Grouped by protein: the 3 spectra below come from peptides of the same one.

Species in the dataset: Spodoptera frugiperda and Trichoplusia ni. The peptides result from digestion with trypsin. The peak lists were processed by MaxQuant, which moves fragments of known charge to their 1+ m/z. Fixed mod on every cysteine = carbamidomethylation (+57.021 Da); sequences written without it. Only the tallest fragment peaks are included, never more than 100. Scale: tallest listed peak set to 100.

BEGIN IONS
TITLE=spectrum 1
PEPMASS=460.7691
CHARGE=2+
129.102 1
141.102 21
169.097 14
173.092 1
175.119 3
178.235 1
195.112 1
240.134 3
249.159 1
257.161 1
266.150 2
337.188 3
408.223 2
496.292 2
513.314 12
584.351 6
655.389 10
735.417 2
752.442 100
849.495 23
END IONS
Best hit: APPAAPAGLR (99%)
Marked peaks: y1+ = 175.119, y5+ = 513.314, y5++ = 257.161, y6+ = 584.351, y7+ = 655.389, y8+ = 752.442, y9+ = 849.495, b2+ = 169.097, b3+ = 266.150, b4+ = 337.188, b5+ = 408.223, y5-NH3+ = 496.292, y8-NH3+ = 735.417, a2+ = 141.102, PP internal = 195.112, PAA internal = 240.134

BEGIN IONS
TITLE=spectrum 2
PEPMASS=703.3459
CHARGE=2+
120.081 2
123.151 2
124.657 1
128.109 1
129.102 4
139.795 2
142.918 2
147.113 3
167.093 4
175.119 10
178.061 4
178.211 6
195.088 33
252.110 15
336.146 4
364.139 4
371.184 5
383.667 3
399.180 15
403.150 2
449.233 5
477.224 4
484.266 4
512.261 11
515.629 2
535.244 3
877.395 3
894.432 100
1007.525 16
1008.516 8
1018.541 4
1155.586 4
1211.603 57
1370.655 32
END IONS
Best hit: GHGFLPVYSGTDR (99%)
Marked peaks: y1+ = 175.119, y5+ = 535.244, y8+ = 894.432, y9+ = 1007.525, y11+ = 1211.603, b2+ = 195.088, b3+ = 252.110, b4+ = 399.180, b5+ = 512.261, y8-NH3+ = 877.395, a2+ = 167.093, a4+ = 371.184, a5+ = 484.266, F immonium = 120.081

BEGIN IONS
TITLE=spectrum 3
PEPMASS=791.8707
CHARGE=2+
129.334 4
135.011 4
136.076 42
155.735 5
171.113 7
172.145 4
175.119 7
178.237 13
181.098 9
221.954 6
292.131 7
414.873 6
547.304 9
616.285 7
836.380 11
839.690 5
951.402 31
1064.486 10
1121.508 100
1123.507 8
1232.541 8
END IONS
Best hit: VAYQGLDCECIVR (99%)
Marked peaks: y1+ = 175.119, y4+ = 547.304, y6+ = 836.380, y7+ = 951.402, y8+ = 1064.486, y9+ = 1121.508, b2+ = 171.113, y10-NH3+ = 1232.541, y10-H2O++ = 616.285, YQ internal = 292.131, Y immonium = 136.076

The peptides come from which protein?
Fibronectin type-III domain-containing protein 3a isoform X1 (LOC113501482, A0A7E5WE53, Trichoplusia ni).

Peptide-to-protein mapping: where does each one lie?
GHGFLPVYSGTDR (555-567), VAYQGLDCECIVR (751-763), APPAAPAGLR (893-902).

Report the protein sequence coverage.
Covered: 36 of 1211 residues = 3%.